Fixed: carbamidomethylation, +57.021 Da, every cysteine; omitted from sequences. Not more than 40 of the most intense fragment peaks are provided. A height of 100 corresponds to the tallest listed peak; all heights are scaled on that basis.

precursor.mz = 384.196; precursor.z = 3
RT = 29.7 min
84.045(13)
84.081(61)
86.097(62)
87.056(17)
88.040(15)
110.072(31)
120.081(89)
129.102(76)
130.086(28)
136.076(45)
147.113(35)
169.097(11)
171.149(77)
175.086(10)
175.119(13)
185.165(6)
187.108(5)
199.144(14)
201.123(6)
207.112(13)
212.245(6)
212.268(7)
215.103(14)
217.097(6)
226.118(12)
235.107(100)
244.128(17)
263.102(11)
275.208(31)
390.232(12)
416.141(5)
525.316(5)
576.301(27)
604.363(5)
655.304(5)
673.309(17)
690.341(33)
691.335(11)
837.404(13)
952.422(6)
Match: VVDFNGEDKK
Confidence: 99%
PTMs: none
Monoisotopic mass: 1149.5666 Da
Explained intensity: 75%
Cleavages seen: 7 of 9
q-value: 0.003
Order not fixed by the main ion series: G6-E7
Labelled peaks:
147.113: y1
275.208: y2
390.232: y3
576.301: y5
690.341: y6
837.404: y7
952.422: y8
199.144: b2
129.102: y1-H2O
130.086: y1-NH3
187.108: y3-NH3²⁺
673.309: y6-NH3
171.149: a2
215.103: VD internal
235.107: DF-CO internal
244.128: DK internal
263.102: DF internal
416.141: NGED internal
84.045: Imm-E-H2O
84.081: Imm-K-NH3
87.056: Imm-N
88.040: Imm-D
120.081: Imm-F
691.335: y6 13C

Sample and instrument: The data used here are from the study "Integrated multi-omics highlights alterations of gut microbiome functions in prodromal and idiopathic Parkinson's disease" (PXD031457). Sample conditions: organism: human gut metagenome; material: feces. Proteins were subjected to digestion with trypsin. Mass spectrometer: Q Exactive HF.